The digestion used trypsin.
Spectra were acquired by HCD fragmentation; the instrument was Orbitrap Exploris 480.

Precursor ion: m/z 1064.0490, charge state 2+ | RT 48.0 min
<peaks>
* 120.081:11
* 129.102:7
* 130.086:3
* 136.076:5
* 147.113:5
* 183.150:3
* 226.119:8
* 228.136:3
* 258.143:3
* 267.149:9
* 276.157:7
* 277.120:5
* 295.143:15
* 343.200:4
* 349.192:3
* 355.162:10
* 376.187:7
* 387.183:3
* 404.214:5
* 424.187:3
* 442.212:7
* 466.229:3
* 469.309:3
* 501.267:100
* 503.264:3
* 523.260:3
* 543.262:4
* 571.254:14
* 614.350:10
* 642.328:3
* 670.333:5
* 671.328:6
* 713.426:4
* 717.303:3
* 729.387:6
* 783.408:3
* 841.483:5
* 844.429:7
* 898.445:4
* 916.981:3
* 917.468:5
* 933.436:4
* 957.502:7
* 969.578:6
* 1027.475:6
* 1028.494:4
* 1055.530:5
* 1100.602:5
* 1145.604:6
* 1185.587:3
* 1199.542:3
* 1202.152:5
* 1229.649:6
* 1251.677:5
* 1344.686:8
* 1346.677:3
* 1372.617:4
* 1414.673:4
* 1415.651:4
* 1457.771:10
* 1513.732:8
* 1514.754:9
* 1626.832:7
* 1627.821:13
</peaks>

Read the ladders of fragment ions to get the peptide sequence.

The neutral mass of the precursor (m/z 1064.0490, 2+) is 2126.083 Da.

The y series goes from the C-terminus, and its starting value is water plus a proton (19.018):
y1 147.113: +128.095 = K
y2 276.157: +129.044 = E
y3 404.214: +128.057 = Q
y4 501.267: +97.053 = P
y5 614.350: +113.083 = L/I
y6 713.426: +99.076 = V
y7 841.483: +128.057 = Q
y8 969.578: +128.095 = K
y9 1100.602: +131.024 = M
y10 1229.649: +129.047 = E
y11 1344.686: +115.037 = D
y12 1457.771: +113.085 = L/I
From the last y ion to the intact peptide (MH+): 669.32 = residues not identified by this step

b series, N-terminal end first, starting from the mass of a proton (1.007):
b2 295.143: +294.136 = perhaps F + F
b3 442.212: +147.069 = F
b4 571.254: +129.042 = E
b5 670.333: +99.079 = V
b6 783.408: +113.075 = L/I
b7 898.445: +115.037 = D
b8 1027.475: +129.030 = E
b? 1414.673: +387.198 = residues not identified by this step
b? 1513.732: +99.059 = V
b? 1626.832: +113.100 = L/I

Sequence with mass gaps: [294.136 Da]FEVLDEMKQVLPQEK. Leu and Ile weigh the same, so both are written L.

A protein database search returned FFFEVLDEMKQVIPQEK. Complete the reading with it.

Gap 294.136 -> FF (294.137)
Its calculated mass is 2126.076 Da, and the precursor gives 2126.083.

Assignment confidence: 0.99
Annotated peaks: Imm-F (120.081), y1-H2O (129.102), y1-NH3 (130.086), y1 (147.113), int. PQ (226.119), int. QV (228.136), y2-H2O (258.143), a2 (267.149), y2 (276.157), int. FE (277.120), b2 (295.143), int. PQE (355.162), int. FEV (376.187), y3-NH3 (387.183), y3 (404.214), int. FFE (424.187), b3 (442.212), y4 (501.267), int. FFEV (523.260), a4 (543.262), b4 (571.254), y5 (614.350), a5 (642.328), b5 (670.333), y6 (713.426), y12++ (729.387), b6 (783.408), y7 (841.483), b7 (898.445), y15++ (916.981), b15-H2O++ (917.468), y8 (969.578), b8 (1027.475), precursor-NH3++ (1055.530), y9 (1100.602), y10 (1229.649), y11 (1344.686), b11 (1414.673), y12 (1457.771), b12 (1513.732), b13 (1626.832)